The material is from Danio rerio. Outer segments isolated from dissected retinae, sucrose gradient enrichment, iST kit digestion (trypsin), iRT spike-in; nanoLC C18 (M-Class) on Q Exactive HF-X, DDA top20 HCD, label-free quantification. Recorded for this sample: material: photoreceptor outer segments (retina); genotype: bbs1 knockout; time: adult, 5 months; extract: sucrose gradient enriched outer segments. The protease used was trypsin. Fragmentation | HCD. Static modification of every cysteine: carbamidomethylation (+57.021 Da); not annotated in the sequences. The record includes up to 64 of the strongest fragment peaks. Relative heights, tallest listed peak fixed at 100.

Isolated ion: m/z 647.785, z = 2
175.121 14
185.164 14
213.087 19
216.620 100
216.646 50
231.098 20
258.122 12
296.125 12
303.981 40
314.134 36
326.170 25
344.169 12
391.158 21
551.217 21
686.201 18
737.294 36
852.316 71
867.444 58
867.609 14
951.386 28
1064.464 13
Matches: {"ETLVDWCDEK": "confident"}
PTMs: only the fixed ones
Matched intensity: 36%
Bonds covered: 5 of 9
Neutral mass: 1293.555 Da
Order taken from the database: E1-T2, C7-K10
Matched peaks: b(2)-H2O (213.087), b(2) (231.098), b(3)-H2O (326.170), y(4) (551.217), y(5) (737.294), y(6) (852.316), y(7) (951.386), y(8) (1064.464)